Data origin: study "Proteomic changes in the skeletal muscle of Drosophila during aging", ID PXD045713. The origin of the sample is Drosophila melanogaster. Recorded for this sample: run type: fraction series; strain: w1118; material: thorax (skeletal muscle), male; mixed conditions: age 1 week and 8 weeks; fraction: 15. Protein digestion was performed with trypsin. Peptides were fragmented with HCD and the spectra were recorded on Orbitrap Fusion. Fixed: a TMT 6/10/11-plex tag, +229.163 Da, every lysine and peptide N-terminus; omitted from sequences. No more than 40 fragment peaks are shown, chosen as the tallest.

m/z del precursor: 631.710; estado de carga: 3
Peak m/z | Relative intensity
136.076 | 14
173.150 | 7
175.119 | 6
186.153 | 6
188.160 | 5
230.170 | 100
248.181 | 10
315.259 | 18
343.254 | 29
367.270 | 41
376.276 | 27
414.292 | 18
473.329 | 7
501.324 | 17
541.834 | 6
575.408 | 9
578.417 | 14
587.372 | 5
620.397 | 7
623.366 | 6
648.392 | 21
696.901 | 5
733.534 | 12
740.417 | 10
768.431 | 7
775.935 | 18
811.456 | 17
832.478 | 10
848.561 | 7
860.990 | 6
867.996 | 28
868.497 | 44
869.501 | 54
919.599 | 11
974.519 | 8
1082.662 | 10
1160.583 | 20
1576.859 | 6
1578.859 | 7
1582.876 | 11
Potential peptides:
#1 LASFYYADKK: 0.99
Matched intensity: 65%; Bond coverage: 9 of 9; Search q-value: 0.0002; Source protein: Multifunctional fusion protein (P5CDh1, Q8T3P0); Precursor neutral mass: 1892.108 Da; Order not shown by the fragments: none
Peak labels: 136.076 [immonium Y], 230.170 [cleaved tag], 315.259 [a1], 343.254 [b1], 367.270 [y2 2+], 376.276 [y1], 414.292 [b2], 473.329 [a3], 501.324 [b3], 541.834 [y5 2+], 620.397 [a4], 623.366 [y6 2+], 648.392 [b4], 696.901 [y7 2+], 733.534 [y2], 740.417 [y8 2+], 775.935 [y9 2+], 811.456 [b5], 848.561 [y3], 919.599 [y4], 974.519 [b6], 1082.662 [y5], 1160.583 [b8]